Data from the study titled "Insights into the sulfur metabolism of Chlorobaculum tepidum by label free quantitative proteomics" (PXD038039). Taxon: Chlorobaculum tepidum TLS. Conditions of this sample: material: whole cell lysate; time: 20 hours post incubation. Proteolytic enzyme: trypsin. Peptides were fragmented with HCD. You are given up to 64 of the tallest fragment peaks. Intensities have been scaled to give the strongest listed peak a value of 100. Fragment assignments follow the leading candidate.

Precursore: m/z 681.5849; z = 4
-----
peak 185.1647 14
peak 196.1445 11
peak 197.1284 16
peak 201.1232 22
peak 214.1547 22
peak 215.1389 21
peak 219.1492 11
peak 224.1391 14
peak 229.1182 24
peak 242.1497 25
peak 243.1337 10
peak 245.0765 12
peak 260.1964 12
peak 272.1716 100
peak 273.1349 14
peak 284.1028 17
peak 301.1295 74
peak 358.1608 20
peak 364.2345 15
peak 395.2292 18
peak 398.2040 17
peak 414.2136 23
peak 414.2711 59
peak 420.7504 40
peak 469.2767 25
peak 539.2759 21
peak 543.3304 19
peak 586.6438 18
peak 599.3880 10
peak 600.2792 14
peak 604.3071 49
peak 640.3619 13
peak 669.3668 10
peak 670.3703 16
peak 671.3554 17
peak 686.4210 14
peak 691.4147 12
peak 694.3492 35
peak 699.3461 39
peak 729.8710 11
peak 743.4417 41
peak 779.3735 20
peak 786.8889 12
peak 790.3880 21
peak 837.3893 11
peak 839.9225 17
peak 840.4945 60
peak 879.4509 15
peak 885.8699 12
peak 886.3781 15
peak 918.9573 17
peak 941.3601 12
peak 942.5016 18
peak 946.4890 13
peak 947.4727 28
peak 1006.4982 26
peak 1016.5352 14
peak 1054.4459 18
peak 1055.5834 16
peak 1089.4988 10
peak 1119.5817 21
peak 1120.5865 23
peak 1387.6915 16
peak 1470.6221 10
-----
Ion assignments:
260.20	y2 +LK
414.27	y4 +PG
599.39	y6 +GK
686.42	y7 +S
743.44	y8 +G
840.49	y9 +P
420.75	y9 2+
918.96	y17 2+
947.47	y18 2+ +G
301.13	b2 +YH
414.21	b3 +I
600.28	b5 +EG
699.35	b6 +V
885.87	b15 2+
273.13	a2
671.36	a6
886.38	b15 2+ M+1
Best candidate: YHIEGVMGPDEFHEELPGSGKPGLK (prob. 99%)
PTMs: none | Molecular formula: C122H183N31O38S | Calculated mass: 2722.3061 Da | Bonds covered: 13 of 24 | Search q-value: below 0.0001 | Source protein: Hydrolase, haloacid dehalogenase-like family (CT1315, Q8KCU5) | Position in protein: 739-763 | Protein's organism: Chlorobaculum tepidum | Observed mass: 2722.310 Da | Order taken from the database: Y1-H2, E4-G5, P9-E15, G20-K21, P22-G23, L24-K25
Probably mixed in: IDEINAPSWAHEHPWLK (3+, m/z 681.67): b2 229.12, b3 358.16, y4 543.33, y7 946.49, y11 1387.69